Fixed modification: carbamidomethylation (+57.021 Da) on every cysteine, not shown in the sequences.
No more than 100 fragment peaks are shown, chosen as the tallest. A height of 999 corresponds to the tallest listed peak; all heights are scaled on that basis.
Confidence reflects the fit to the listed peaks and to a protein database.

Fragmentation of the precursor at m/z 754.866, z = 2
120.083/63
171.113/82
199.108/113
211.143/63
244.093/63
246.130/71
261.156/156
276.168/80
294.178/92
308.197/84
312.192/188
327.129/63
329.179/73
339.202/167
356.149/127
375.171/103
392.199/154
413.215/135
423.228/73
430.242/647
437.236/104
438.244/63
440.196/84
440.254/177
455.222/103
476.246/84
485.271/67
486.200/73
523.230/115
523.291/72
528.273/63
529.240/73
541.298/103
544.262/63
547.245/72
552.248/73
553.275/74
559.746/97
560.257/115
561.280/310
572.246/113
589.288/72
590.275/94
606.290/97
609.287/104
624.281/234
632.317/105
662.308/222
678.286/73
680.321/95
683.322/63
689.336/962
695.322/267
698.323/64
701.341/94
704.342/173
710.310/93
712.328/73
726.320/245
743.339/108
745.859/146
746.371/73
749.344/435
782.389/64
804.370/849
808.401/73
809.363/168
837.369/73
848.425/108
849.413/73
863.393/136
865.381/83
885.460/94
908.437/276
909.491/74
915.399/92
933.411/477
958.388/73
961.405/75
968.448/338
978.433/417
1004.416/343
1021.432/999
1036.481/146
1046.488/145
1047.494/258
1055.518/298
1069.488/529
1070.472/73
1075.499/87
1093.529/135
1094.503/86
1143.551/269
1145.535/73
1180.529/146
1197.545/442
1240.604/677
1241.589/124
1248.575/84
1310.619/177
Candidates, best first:
#1 TPLQTCLATMMNK - high
Molecular formula: C62H109N17O20S3; Explained intensity: 27%; Backbone bonds with an ion: 11 of 12; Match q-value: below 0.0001; Residues whose order the peaks leave open: N12-K13
Peak annotations: 171.113: a2, 199.108: b2, 261.156: y2, 294.178: b3-H2O, 312.192: b3, 339.202: internal PLQ, 375.171: y3-NH3, 392.199: y3, 423.228: b4-NH3, 440.254: b4, 523.230: y4, 523.291: b5-H2O, 541.298: b5, 590.275: y10-H2O 2+, 624.281: y5, 678.286: y6-NH3, 683.322: b6-H2O, 695.322: y6, 701.341: b6, 704.342: y12 2+, 745.859: parent-H2O 2+, 808.401: y7, 885.460: b8, 968.448: y8, 1069.488: y9, 1180.529: y10-NH3, 1197.545: y10, 1248.575: b11, 1310.619: y11

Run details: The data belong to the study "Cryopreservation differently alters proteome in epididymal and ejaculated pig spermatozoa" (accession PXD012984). In terms of species, the sample is from Sus scrofa domesticus. Sperm pellets extracted in urea/thiourea/CHAPS buffer, cleaned by 1D SDS-PAGE, in-gel trypsin digestion; nanoLC C18 180 min gradient on TripleTOF 5600, data-dependent acquisition for the spectral library and SWATH for quantification. Conditions of this sample: material: spermatozoa. The protease here was trypsin. The experiment used TripleTOF 5600 as its mass spectrometer.